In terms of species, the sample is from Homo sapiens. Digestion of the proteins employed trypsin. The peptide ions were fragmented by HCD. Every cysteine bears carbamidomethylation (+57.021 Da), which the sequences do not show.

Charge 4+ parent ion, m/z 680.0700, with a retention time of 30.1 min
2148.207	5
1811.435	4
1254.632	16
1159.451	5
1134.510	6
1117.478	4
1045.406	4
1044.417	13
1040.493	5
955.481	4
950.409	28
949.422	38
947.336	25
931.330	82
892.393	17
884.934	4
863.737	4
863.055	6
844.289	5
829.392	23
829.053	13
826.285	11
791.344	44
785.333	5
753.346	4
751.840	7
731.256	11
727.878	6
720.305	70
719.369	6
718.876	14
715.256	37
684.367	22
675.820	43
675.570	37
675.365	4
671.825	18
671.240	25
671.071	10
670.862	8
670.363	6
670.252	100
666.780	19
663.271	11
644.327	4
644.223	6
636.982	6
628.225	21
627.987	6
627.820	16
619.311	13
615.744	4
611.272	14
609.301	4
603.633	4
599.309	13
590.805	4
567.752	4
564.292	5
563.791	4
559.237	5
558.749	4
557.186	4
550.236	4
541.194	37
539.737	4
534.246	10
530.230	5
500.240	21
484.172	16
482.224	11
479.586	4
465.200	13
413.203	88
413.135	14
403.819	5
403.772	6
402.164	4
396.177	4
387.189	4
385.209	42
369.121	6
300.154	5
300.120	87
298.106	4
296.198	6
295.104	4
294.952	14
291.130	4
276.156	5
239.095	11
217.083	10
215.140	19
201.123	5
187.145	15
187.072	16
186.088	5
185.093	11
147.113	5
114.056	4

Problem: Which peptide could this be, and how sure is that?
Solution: LTVENSPKQEAGISEGQGTAGEEEEK
P(correct): 0.90

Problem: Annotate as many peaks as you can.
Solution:
mz,ion
147.113,y1+
187.145,a2+
215.140,b2+
276.156,y2+
296.198,b3-H2O+
387.189,y3-H2O+
396.177,y7++
402.164,SEGQ internal
530.230,y10-H2O++
534.246,y4+
558.749,y11-H2O++
559.237,y11-NH3++
563.791,b10++
564.292,b10++ M+1
567.752,y11++
590.805,b11-NH3++
599.309,b11++
619.311,b12-NH3++
627.820,b12++
644.327,b6+
666.780,y13-H2O++
675.365,b13-H2O++
675.570,precursor-H2O++++
675.820,precursor-NH3++++
684.367,b13++
718.876,b14-H2O++
719.369,b14-NH3++
720.305,y6+
727.878,b14++
751.840,y15-H2O++
791.344,y7+
884.934,b17++
892.393,y8+
949.422,y9+
1117.478,y11-NH3+
1134.510,y11+
1254.632,b12+

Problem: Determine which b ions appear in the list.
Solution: b2, b6, b10, b11, b12, b13, b14 and b17.

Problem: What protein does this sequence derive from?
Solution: Density-regulated protein (DENR, O43583), residues 68 to 93.

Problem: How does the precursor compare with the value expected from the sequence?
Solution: Theoretical m/z 680.0742; mass error -6.1 ppm.

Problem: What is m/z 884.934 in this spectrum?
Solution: m/z 884.934 is identified as b17++, representing the first 17 residues (LTVENSPKQEAGISEGQ), charge 2+.